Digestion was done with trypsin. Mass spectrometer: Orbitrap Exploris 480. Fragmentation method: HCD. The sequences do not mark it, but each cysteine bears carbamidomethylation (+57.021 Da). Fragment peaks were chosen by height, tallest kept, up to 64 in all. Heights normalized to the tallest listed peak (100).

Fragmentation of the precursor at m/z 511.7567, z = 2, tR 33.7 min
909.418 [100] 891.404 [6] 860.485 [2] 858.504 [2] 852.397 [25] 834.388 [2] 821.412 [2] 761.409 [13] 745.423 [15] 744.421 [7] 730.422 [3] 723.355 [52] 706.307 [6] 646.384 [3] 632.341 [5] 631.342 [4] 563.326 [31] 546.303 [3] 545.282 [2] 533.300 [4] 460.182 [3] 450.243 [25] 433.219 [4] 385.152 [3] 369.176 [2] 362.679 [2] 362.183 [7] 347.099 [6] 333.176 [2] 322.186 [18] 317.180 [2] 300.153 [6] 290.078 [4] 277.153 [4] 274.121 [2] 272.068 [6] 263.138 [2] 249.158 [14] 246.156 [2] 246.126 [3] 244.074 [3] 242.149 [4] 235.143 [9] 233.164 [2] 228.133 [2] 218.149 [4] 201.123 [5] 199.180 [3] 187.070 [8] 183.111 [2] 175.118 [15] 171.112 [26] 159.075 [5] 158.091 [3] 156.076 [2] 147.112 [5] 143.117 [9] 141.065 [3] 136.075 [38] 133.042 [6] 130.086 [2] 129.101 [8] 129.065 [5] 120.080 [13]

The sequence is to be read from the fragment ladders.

Converting the precursor at m/z 511.7567 (2+) to neutral mass gives 1021.499 Da.

y ladder as read from the C-terminus, with water plus a proton (19.018) as the base:
y1 175.118: +156.100 = R
y2 322.186: +147.068 = F
y3 450.243: +128.057 = Q
y4 563.326: +113.083 = L/I
y5 723.355: +160.029 = C(+57.02)
y6 852.397: +129.042 = E
y7 909.418: +57.021 = G
Last y ion to whole peptide (MH+): 113.09 = L/I

b series | from N-terminus | start H+ (1.007):
b2 171.112: +170.105 = maybe A + V, or G + L/I; order not shown
b3 300.153: +129.041 = E
b4 460.182: +160.029 = C(+57.02)

Peptide: LGECLQFR | calculated mass: 1021.502 Da. The masses do not tell L from I, so that choice is not read from the ladders.

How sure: secure, 99%
Peak labels: 909.418 [y7], 723.355 [y5], 563.326 [y4], 171.112 [b2], 450.243 [y3], 852.397 [y6], 322.186 [y2], 175.118 [y1], 120.080 [imm(F)], 143.117 [a2], 187.070 [internal-GE], 362.183 [y5++], 891.404 [y7-H2O], 347.099 [internal-GEC], 133.042 [imm(C(cam))], 300.153 [b3], 272.068 [internal-EC-H2O], 159.075 [internal-GE-CO], 433.219 [y3-NH3], 242.149 [internal-LQ], 290.078 [internal-EC], 246.126 [internal-CL-CO], 546.303 [y4-NH3], 460.182 [b4], 158.091 [y1-NH3], 834.388 [y6-H2O], 274.121 [internal-CL]